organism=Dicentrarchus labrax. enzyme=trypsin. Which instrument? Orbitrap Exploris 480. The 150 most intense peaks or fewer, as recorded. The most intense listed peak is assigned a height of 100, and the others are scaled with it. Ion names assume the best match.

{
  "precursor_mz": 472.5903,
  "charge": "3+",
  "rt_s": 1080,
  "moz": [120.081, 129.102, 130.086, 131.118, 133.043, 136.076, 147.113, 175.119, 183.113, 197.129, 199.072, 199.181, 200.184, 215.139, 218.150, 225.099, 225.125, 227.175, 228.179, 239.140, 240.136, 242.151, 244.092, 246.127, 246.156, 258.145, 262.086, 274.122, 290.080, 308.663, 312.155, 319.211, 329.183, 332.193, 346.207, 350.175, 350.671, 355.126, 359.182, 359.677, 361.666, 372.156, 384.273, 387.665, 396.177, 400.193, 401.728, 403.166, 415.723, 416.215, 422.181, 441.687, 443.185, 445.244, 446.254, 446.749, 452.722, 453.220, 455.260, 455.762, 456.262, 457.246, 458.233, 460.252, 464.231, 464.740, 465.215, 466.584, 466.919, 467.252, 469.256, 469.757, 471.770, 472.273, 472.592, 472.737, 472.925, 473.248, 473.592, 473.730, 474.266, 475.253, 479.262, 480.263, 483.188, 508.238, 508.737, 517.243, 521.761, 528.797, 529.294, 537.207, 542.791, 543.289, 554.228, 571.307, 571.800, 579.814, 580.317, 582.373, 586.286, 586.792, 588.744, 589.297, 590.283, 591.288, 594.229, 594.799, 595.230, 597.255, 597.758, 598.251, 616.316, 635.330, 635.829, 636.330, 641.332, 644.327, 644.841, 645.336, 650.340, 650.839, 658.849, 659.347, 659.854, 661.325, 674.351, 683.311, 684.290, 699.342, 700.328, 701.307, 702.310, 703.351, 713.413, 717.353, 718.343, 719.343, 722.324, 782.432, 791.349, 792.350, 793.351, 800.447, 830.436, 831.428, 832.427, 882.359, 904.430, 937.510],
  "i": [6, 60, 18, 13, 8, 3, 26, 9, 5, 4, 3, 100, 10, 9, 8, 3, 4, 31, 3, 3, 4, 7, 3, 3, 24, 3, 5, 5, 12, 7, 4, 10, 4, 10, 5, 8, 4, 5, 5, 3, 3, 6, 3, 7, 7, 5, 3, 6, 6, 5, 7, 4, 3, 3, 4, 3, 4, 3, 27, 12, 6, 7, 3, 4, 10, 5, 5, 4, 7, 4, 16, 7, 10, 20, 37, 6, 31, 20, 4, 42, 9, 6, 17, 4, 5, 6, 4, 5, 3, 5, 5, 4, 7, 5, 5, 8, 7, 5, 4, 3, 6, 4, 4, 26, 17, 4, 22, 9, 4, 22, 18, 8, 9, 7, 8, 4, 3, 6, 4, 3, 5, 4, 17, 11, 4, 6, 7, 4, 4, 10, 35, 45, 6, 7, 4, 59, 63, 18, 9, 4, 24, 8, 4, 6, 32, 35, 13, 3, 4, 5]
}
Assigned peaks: 120.081 (F immonium), 129.102 (y1-H2O), 130.086 (y1-NH3), 147.113 (y1), 240.136 (y4²⁺), 258.145 (y2-NH3), 308.663 (y5²⁺), 332.193 (y3), 384.273 (b3), 460.252 (b8-H2O²⁺), 466.584 (prec-H2O³⁺), 466.919 (prec-NH3³⁺), 467.252 (prec-NH3³⁺ 13C), 469.256 (b8²⁺), 469.757 (b8²⁺ 13C), 472.592 (prec³⁺), 472.925 (prec³⁺ 13C), 479.262 (y4), 480.263 (y4 13C), 508.238 (y9-NH3²⁺), 508.737 (y9-NH3²⁺ 13C), 542.791 (b9²⁺), 543.289 (b9²⁺ 13C), 571.307 (b10²⁺), 582.373 (b5), 586.286 (y10-NH3²⁺), 586.792 (y10-NH3²⁺ 13C), 594.799 (y10²⁺), 616.316 (y5), 635.330 (b11²⁺), 635.829 (b11²⁺ 13C), 636.330 (b11²⁺ 13C2), 650.340 (y11-NH3²⁺), 650.839 (y11-NH3²⁺ 13C), 658.849 (y11²⁺), 659.347 (y11²⁺ 13C), 659.854 (y11²⁺ 13C2), 703.351 (y6), 713.413 (b6), 782.432 (b7-H2O), 800.447 (b7), 937.510 (b8)
Candidate sequences:
1. VKRPTMSHFGQK (confident)
Monoisotopic mass: 1414.7503 Da | Precursor mass error: -0.9 ppm | Backbone bonds with an ion: 10 of 11 | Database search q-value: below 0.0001 | Protein match: trypsin (cfi, A0A8C4H1E1) | Protein positions: 129-140 | Species: Dicentrarchus labrax | Measured neutral mass: 1414.749 Da | Residues whose order the peaks leave open: P4-T5
Likely also present: ILQDQQAK [z=2] - 218.150 (y2), 227.175 (b2), 346.207 (y3), 474.266 (y4), 589.297 (y5), 717.353 (y6), 830.436 (y7)